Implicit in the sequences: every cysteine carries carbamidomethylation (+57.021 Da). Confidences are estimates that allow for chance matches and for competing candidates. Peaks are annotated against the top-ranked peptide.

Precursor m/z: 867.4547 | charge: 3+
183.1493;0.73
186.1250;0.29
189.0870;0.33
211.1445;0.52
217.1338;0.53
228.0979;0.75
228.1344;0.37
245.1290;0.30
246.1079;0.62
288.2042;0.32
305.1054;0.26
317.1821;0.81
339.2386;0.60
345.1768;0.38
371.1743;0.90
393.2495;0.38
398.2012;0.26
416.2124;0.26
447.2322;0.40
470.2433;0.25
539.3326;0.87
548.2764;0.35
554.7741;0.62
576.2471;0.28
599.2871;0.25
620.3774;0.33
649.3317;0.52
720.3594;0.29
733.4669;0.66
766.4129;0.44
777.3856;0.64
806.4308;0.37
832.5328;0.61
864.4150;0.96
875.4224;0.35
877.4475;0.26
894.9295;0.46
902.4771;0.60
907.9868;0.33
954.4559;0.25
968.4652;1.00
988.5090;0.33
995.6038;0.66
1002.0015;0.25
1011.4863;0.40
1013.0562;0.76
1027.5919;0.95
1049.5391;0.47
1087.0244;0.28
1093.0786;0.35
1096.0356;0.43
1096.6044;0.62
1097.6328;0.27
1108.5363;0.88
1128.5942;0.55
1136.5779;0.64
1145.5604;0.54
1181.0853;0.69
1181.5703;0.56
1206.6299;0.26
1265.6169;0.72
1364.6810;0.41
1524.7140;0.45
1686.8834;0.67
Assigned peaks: y3 +FVK = 393.2495, y5 +NI = 620.3774, y6 +L = 733.4669, y7 +V = 832.5328, y8 +Y = 995.6038, y14 = 1686.8834, y15^2 +K = 907.9868, y17^2 +PI = 1013.0562, y18^2 +C = 1093.0786, y19^2 +A = 1128.5942, y21^2 +GV = 1206.6299, b2 +TS = 189.0870, b3 +G = 246.1079, b4 +V = 345.1768, b5 +A = 416.2124, b6 +C = 576.2471, b3-H2O = 228.0979, b5-H2O = 398.2012, b11-NH3 = 1108.5363, b11-NH3^2 = 554.7741, b20-NH3^2 = 1096.0356, a4 = 317.1821, int GVA = 228.1344, int PIK = 339.2386, int CPI = 371.1743
Suggested sequence: TSGVACPIKPNESYTYVLNIFVK
Estimated probability: 0.99
Calculated mass: 2599.3356 Da | Backbone bonds with an ion: 12 of 22 | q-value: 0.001 | Source protein: MD-2-related lipid-recognition domain-containing protein (PSYICH_LOCUS3732, A0A9P0G5H9) | Location: 98-120 | Neutral mass: 2599.342 Da | Cleavage: one end was not made by the enzyme

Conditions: Source organism: Psylliodes chrysocephalus. Protein cleavage by trypsin. Fragmentation: HCD; instrument: Q Exactive.